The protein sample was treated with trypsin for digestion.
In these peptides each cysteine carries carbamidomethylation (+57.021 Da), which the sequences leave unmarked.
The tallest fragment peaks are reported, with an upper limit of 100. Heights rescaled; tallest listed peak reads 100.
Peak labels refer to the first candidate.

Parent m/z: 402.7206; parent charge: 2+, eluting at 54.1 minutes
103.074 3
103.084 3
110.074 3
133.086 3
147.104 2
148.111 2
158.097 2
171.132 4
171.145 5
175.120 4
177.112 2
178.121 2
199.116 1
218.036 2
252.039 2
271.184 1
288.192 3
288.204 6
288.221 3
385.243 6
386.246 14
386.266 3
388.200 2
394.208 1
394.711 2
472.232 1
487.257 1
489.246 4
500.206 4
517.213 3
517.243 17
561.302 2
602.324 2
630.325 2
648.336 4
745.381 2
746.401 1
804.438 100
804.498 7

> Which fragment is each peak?
175.120: y1 | 288.204: y2 | 388.200: b4 | 394.208: precursor-NH3²⁺ | 487.257: y4-NH3 | 489.246: a5 | 517.243: b5 | 561.302: y5 | 630.325: b6 | 648.336: y6 | 804.438: precursor

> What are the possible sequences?
RSGSEIR
Match confidence: 99%

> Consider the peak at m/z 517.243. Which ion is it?
m/z 517.243 is identified as b5, representing the first 5 residues (RSGSE), charge 1+.